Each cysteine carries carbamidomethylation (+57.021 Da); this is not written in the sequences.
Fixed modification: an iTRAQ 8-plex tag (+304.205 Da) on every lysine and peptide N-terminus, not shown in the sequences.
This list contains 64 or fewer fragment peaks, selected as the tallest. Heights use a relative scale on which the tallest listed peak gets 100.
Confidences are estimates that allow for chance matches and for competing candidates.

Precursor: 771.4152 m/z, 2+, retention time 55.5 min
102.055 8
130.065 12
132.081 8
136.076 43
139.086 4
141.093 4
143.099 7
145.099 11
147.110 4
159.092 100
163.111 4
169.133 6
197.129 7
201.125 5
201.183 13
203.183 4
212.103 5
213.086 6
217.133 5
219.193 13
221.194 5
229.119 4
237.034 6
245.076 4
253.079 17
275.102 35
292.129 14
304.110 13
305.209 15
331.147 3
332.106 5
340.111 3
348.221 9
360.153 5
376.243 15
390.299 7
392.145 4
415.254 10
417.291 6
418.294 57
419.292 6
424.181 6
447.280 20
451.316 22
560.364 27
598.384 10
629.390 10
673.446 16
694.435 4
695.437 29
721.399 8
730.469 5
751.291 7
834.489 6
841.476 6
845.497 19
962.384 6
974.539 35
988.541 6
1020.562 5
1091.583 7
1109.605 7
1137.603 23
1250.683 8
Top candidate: AAILGDEYLWS (99%)
Modifications: only the fixed ones | Elemental formula: C65[13C]7H108N15[15N]O21 | Backbone bonds with an ion: 9 of 10 | Taxon: Penaeus vannamei | Observed mass: 1540.816 Da | Cleavage: one end was not made by the enzyme | Order not shown by the fragments: W10-S11
Assigned peaks:
m/z 102.06: imm E
m/z 136.08: imm Y
m/z 159.09: imm W
m/z 245.08: internal DE
m/z 292.13: y2
m/z 305.21: cleaved tag
m/z 376.24: b1
m/z 419.29: a2
m/z 447.28: b2
m/z 560.36: b3
m/z 673.45: b4
m/z 730.47: b5
m/z 845.50: b6
m/z 974.54: b7
m/z 1109.61: a8
m/z 1137.60: b8
m/z 1250.68: b9

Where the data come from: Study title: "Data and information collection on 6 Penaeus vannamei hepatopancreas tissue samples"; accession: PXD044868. Biological source: Penaeus vannamei. Sample details: material: hepatopancreas; treatment: white spot syndrome virus infection; time: 12 h post infection. Protein cleavage by trypsin. Analysis was carried out on Q Exactive HF.